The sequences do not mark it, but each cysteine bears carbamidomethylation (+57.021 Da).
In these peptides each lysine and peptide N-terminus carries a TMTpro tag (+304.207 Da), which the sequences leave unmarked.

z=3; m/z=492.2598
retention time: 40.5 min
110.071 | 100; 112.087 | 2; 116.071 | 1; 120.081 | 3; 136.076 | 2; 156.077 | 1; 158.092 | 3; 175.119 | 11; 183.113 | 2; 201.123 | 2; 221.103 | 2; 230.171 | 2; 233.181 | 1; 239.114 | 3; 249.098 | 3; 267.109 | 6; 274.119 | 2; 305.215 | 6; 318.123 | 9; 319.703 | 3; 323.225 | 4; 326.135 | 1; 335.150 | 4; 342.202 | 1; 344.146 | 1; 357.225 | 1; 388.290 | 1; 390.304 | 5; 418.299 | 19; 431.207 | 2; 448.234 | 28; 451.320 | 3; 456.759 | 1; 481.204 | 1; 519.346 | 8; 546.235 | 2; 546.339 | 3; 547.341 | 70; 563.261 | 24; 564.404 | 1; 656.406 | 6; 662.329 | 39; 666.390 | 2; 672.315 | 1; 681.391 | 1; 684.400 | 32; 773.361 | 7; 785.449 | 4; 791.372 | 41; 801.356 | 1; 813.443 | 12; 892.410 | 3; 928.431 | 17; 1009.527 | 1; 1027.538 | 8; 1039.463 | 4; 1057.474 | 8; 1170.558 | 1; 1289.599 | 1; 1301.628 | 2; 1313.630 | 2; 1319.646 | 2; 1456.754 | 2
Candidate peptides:
1) LEHEVDLCR: 99%
Modified residues: only the fixed ones
Monoisotopic mass: 1473.7571 Da
Precursor mass error: +0.4 ppm
Share of listed intensity explained: 90%
Bond coverage: 8 of 8
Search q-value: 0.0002
Identified fragments: imm. H = 110.07 | imm. R-NH3 = 112.09 | y_1-NH3 = 158.09 | y_1 = 175.12 | internal EH-CO = 239.11 | internal EH-H2O = 249.10 | internal EH = 267.11 | tag ion = 305.22 | y_2-NH3 = 318.12 | internal EVD-H2O = 326.14 | y_2 = 335.15 | internal EVD = 344.15 | a_1 = 390.30 | b_1 = 418.30 | y_3-NH3 = 431.21 | y_3 = 448.23 | b_5²⁺ = 456.76 | internal HEVD = 481.20 | a_2 = 519.35 | y_4-NH3 = 546.24 | b_2 = 547.34 | y_4 = 563.26 | a_3 = 656.41 | y_5 = 662.33 | b_3-H2O = 666.39 | b_3 = 684.40 | y_6-H2O = 773.36 | a_4 = 785.45 | y_6 = 791.37 | b_4 = 813.44 | y_7 = 928.43 | b_6-H2O = 1009.53 | b_6 = 1027.54 | y_8-H2O = 1039.46 | y_8 = 1057.47

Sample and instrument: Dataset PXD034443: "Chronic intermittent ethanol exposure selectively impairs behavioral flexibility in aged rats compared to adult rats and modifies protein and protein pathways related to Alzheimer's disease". The sample was taken from Rattus norvegicus. Sample conditions: material: hippocampus; time: young adult (8 weeks old at start); tmt mix: ethanol gavage and water gavage rats; fraction: 13. Digestion was done with trypsin. The instrument was Q Exactive HF.